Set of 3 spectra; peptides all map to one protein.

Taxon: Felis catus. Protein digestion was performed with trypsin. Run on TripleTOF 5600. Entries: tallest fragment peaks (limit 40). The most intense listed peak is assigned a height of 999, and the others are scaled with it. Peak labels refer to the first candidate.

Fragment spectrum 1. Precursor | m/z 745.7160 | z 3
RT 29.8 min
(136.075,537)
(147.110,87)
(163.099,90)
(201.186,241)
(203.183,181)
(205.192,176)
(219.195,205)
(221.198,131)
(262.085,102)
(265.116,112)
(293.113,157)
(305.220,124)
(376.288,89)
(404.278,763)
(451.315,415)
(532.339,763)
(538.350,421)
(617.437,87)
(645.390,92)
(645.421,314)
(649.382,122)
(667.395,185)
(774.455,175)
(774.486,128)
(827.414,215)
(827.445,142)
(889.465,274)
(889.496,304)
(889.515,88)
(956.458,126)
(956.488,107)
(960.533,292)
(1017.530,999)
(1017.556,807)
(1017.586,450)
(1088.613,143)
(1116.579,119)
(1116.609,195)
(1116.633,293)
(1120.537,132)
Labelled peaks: 451.315 is y1 +K[iTRAQ8plex], 538.350 is y2 +S, 667.395 is y3 +E, 827.414 is y4 +C[Carbamidomethyl], 956.458 is y5 +E, 404.278 is b1 +[iTRAQ8plex]-V, 532.339 is b2 +Q, 645.421 is b3 +L, 774.455 is b4 +E, 889.496 is b5 +D, 960.533 is b6 +A, 1017.556 is b7 +G, 1116.609 is b8 +V, 649.382 is y3-H2O, 376.288 is a1, 617.437 is a3, 1088.613 is a8, 265.116 is internal YE-CO, 293.113 is internal YE, 136.075 is Y immonium
Match: [iTRAQ8plex]-VQLEDAGVYEC[Carbamidomethyl]ESK[iTRAQ8plex] (confidence 0.99)

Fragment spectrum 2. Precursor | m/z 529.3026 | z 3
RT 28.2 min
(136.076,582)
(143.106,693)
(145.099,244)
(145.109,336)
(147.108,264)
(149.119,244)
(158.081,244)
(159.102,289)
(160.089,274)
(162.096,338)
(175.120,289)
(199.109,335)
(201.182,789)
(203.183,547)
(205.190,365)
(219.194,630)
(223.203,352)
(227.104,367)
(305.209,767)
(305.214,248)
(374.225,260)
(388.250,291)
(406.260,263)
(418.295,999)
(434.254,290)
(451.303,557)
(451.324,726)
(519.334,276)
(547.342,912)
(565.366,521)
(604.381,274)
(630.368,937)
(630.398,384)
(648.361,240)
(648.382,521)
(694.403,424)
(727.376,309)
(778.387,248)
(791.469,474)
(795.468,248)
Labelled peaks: 451.324 is y1 +K[iTRAQ8plex], 565.366 is y2 +N, 694.403 is y3 +E, 791.469 is y4 +P, 418.295 is b1 +[iTRAQ8plex]-I, 547.342 is b2 +E, 648.382 is b3 +T, 795.468 is b4 +F, 630.368 is b3-H2O, 519.334 is a2, 305.214 is whole tag
Match: [iTRAQ8plex]-IETFPENK[iTRAQ8plex] (confidence 0.99)

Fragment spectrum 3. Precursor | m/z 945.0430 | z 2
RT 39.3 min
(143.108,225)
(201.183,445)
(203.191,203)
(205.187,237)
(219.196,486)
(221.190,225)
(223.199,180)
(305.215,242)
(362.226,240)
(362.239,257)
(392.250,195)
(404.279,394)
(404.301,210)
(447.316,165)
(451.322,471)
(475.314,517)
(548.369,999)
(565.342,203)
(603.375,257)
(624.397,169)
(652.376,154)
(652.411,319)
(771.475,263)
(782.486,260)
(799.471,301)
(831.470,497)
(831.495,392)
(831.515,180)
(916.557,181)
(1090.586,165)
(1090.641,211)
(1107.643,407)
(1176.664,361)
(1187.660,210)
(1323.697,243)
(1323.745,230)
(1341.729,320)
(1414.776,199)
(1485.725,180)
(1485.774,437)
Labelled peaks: 451.322 is y1 +K[iTRAQ8plex], 548.369 is y2 +P, 782.486 is y4 +SF, 1187.660 is y7 +EIY, 1414.776 is y9 +QV, 362.239 is b1 +[iTRAQ8plex]-G, 475.314 is b2 +I, 603.375 is b3 +Q, 831.495 is b5 +VE, 1107.643 is b7 +IY, 1341.729 is b9 +SF, 1176.664 is b8-H2O, 1323.745 is b9-H2O, 447.316 is a2, 305.215 is whole tag
Match: [iTRAQ8plex]-GIQVEIYSFPK[iTRAQ8plex] (confidence 0.99)

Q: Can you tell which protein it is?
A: Ig-like domain-containing protein (VCAM1, A0ABI7Z2Z2).

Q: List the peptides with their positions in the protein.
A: IETFPENK (84-91), GIQVEIYSFPK (164-174), VQLEDAGVYECESK (715-728).

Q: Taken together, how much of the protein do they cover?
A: Out of 796 residues, 33; that is 4%.